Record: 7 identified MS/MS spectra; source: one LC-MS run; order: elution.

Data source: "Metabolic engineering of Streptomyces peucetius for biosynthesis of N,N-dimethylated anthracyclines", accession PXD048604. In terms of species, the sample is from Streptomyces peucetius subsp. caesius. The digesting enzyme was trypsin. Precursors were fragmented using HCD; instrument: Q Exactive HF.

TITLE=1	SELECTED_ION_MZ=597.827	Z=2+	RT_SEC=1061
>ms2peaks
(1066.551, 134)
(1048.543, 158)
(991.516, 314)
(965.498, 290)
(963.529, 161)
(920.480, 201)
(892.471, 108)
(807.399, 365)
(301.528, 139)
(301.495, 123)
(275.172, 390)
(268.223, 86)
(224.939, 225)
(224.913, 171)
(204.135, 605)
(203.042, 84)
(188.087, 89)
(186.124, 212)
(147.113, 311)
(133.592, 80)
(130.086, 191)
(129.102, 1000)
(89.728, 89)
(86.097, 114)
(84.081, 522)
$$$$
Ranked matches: {"TKYREEIAGK": 0.99}
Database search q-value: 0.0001 | From protein: Large ribosomal subunit protein uL5 (rplE, A0ABY6IA52) | Location: 11-20 | Protein's organism: Streptomyces peucetius
Peak annotations: y(1)-18 at 129.10; y(2) at 204.14; imm(K-17) at 84.08; y(3) at 275.17; b(6) at 807.40; b(8) at 991.52; y(1) at 147.11; y(8) at 965.50; y(2)-18 at 186.12; b(7) at 920.48; y(1)-17 at 130.09; a(8) at 963.53; b(9) at 1048.54; imm(L/I) at 86.10

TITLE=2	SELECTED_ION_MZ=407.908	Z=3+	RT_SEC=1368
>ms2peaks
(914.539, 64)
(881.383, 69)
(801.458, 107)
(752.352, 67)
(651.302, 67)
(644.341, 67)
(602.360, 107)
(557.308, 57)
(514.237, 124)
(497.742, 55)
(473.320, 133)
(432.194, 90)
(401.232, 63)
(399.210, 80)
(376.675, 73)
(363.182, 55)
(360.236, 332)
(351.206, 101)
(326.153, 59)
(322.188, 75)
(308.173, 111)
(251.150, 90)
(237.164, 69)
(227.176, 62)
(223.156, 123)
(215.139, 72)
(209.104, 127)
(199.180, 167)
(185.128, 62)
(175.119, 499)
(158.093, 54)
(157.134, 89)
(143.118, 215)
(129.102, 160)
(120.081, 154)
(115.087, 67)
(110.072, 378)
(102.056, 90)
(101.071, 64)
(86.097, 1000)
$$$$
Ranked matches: {"VAHIAQELGKR": 0.99}
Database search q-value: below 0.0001
Peak annotations: imm(L/I) at 86.10; y(1) at 175.12; imm(H) at 110.07; y(3) at 360.24; a(2) at 143.12; y(4) at 473.32; int(AH) at 209.10; int(HI-28) at 223.16; b(3) at 308.17; y(5) at 602.36; y(7) at 801.46; y(9)(3+) at 351.21; imm(E) at 102.06; int(HI) at 251.15; int(IA-28) at 157.13; int(AHI) at 322.19; y(4)(2+) at 237.16; imm(Q) at 101.07; y(8) at 914.54; y(7)(2+) at 401.23; int(IA) at 185.13; y(1)-17 at 158.09

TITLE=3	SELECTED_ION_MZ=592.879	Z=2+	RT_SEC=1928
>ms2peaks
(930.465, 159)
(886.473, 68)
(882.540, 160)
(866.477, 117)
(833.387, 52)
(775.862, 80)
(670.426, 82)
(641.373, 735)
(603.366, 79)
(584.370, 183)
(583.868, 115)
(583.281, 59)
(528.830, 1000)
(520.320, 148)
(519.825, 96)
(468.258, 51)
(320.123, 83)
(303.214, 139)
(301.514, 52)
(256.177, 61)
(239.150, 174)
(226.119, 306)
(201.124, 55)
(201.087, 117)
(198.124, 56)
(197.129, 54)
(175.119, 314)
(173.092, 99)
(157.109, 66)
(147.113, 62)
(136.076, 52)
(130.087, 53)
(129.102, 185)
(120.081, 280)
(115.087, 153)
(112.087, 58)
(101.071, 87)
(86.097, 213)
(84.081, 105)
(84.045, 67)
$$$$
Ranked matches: {"RVVLSVLDRK": 0.90}
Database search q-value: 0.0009 | From protein: Protein translocase subunit SecA (secA, A0ABY6I8V9) | Location: 774-783 | Protein's organism: Streptomyces peucetius
Peak annotations: imm(L/I) at 86.10; y(1)-18 at 129.10; precursor-17(2+) at 584.37; b(2)-17 at 239.15; b(8) at 882.54; y(2) at 303.21; precursor-18(2+) at 583.87; imm(K-17) at 84.08; b(9)(2+) at 519.83; y(1) at 147.11; b(2) at 256.18; imm(R-17) at 112.09; y(1)-17 at 130.09
Further peaks fit a co-eluting peptide: VRPDDVVMVR [z=2] - y(1) at 175.12; b(4) at 468.26; b(5) at 583.28; y(5) at 603.37; y(8) at 930.47

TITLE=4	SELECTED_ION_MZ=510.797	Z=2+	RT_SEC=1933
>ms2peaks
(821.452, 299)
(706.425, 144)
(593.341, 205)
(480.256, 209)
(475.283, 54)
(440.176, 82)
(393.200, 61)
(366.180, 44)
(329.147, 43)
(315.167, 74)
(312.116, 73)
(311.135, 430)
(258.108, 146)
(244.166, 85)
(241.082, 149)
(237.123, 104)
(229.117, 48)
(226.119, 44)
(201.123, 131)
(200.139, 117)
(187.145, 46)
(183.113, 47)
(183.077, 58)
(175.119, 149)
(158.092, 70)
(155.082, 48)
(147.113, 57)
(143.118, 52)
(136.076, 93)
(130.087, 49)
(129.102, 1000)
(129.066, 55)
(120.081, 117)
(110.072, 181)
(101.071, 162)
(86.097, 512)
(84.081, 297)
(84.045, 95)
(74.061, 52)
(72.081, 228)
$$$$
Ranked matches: {"AKDLIFTGR": 0.99}
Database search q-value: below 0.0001 | From protein: Enoyl-CoA hydratase-related protein (OGH68_25760, A0ABY6IED3) | Location: 153-161 | Protein's organism: Streptomyces peucetius
Peak annotations: imm(L/I) at 86.10; y(7) at 821.45; imm(K-17) at 84.08; y(4) at 480.26; y(5) at 593.34; y(1) at 175.12; y(6) at 706.43; imm(F) at 120.08; b(2) at 200.14; b(3) at 315.17; y(1)-17 at 158.09; y(8)(2+) at 475.28; imm(T) at 74.06; b(2)-17 at 183.11

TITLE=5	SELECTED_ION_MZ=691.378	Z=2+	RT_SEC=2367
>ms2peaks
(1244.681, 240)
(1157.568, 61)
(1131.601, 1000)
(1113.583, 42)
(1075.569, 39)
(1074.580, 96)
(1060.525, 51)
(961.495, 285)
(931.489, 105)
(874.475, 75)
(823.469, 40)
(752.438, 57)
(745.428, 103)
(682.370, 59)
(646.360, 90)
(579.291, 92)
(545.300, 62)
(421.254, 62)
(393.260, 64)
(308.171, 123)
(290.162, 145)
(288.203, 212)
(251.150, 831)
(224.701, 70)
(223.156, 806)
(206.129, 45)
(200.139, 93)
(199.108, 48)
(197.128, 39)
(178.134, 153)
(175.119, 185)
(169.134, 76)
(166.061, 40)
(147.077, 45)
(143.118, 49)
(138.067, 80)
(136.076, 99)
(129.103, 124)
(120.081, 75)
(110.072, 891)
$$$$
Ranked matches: {"HLGLSEVTGAELR": 0.99}
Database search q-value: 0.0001 | From protein: Aldo/keto reductase (OGH68_10775, A0ABY6I4U2) | Location: 155-167 | Protein's organism: Streptomyces peucetius
Peak annotations: y(11) at 1131.60; imm(H) at 110.07; b(2) at 251.15; a(2) at 223.16; y(9) at 961.50; y(12) at 1244.68; y(2) at 288.20; y(1) at 175.12; b(3)-18 at 290.16; b(3) at 308.17; y(7) at 745.43; y(10) at 1074.58; a(4) at 393.26; y(5) at 545.30; b(4) at 421.25; precursor-18(2+) at 682.37; y(11)-18 at 1113.58

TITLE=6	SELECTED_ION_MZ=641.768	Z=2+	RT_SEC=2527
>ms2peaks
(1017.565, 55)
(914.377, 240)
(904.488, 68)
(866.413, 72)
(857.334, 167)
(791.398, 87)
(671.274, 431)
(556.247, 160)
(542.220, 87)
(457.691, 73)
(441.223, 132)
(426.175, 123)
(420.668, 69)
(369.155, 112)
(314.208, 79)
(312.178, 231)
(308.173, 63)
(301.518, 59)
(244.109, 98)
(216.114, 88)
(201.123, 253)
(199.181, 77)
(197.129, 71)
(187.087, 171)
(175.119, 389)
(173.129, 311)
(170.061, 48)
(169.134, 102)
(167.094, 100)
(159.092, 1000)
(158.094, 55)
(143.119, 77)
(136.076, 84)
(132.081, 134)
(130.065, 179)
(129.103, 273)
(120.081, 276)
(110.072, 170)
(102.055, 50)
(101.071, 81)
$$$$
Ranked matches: {"(-17.03)-QAWGWDDEHR": 0.99}
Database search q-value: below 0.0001
Peak annotations: imm(W) at 159.09; y(5) at 671.27; y(1) at 175.12; y(7) at 914.38; y(2) at 312.18; imm(H) at 110.07; y(4) at 556.25; y(3) at 441.22; b(4) at 426.18; b(3) at 369.16; int(WG) at 244.11; int(WG-28) at 216.11; y(8)-17(2+) at 542.22; imm(Q) at 101.07; y(7)(2+) at 457.69; y(6)-17(2+) at 420.67; y(1)-17 at 158.09; imm(E) at 102.06

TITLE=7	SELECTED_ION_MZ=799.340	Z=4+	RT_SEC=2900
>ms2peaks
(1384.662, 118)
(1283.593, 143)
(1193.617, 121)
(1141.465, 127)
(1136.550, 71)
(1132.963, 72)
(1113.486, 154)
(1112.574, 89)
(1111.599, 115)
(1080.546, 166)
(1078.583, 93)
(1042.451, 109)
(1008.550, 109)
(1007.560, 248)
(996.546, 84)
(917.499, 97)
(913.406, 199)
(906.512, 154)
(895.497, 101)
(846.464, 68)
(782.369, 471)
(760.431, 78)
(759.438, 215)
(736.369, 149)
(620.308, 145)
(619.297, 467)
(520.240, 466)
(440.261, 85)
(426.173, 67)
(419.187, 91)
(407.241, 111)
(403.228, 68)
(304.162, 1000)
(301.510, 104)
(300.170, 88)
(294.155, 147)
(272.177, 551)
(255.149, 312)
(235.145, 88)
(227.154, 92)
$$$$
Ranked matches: {"WISSNHYDC(+57.02)SYEMHTGLAEMYVTDER": 0.90}
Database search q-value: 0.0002
Peak annotations: y(2) at 304.16; a(2) at 272.18; y(6) at 782.37; y(5) at 619.30; y(4) at 520.24; y(7) at 913.41; y(9) at 1113.49; y(11) at 1283.59; b(19)(2+) at 1141.47; y(8) at 1042.45; y(3) at 419.19; b(2) at 300.17; b(19)-17(2+) at 1132.96; int(SSNH) at 426.17